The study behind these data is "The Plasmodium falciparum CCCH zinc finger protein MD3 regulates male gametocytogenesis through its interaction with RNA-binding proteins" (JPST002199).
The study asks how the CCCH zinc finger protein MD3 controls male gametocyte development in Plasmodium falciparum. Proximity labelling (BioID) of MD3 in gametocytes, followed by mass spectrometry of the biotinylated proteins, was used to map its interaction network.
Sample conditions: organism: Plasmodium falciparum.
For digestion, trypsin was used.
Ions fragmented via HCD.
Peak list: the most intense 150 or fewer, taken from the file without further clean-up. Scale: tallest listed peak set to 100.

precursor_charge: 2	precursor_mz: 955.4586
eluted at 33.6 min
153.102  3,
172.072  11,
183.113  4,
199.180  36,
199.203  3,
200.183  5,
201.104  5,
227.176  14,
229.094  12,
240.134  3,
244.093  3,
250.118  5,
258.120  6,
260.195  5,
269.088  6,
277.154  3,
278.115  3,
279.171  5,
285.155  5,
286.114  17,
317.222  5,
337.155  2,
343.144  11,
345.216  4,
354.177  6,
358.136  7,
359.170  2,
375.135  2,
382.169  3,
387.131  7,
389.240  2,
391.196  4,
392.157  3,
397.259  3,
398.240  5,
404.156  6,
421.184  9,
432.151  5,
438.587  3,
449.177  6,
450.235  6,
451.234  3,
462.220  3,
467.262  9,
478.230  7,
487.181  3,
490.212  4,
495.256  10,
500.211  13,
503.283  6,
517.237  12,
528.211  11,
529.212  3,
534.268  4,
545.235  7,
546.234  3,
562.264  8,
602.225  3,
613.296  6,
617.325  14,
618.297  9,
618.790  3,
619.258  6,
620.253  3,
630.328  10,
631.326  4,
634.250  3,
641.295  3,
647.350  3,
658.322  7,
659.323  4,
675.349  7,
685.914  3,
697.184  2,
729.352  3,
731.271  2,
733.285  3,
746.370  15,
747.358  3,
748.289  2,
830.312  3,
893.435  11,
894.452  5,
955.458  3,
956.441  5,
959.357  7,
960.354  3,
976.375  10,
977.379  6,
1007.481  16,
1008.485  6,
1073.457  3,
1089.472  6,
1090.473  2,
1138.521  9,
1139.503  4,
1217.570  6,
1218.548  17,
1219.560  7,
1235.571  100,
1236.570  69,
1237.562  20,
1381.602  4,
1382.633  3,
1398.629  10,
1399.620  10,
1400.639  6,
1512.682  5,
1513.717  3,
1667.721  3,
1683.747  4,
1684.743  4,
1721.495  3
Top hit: LIGNNYPMNFENNEIK
How sure: 99%
Lower-ranked matches: none found
Monoisotopic mass: 1908.9040 Da; Error: -0.7 ppm; Observed mass: 1908.903 Da; Residues the ladder does not order: G3-N4, I15-K16
Interpreted peaks: 172.072 GN internal, 199.180 a2, 200.183 a2 isotope, 227.176 b2, 229.094 NN internal, 244.093 EN internal, 250.118 NY-CO internal, 260.195 y2, 278.115 NY internal, 285.155 IGN internal, 286.114 GNN internal, 343.144 PMN internal, 358.136 ENN internal, 389.240 y3, 392.157 NNY internal, 398.240 b4, 449.177 GNNY internal, 487.181 ENNE internal, 490.212 PMNF internal, 495.256 b5-NH3, 503.283 y4, 617.325 y5, 618.297 y10 2+, 619.258 PMNFE internal, 647.350 a6, 658.322 b6-NH3, 659.323 b6-NH3 isotope, 675.349 b6, 746.370 y6, 893.435 y7, 955.458 precursor 2+, 1007.481 y8, 1008.485 y8 isotope, 1138.521 y9, 1217.570 y10-H2O, 1218.548 y10-NH3, 1219.560 y10-NH3 isotope, 1235.571 y10, 1236.570 y10 isotope, 1381.602 y11-NH3, 1398.629 y11, 1512.682 y12, 1683.747 y14, 1684.743 y14 isotope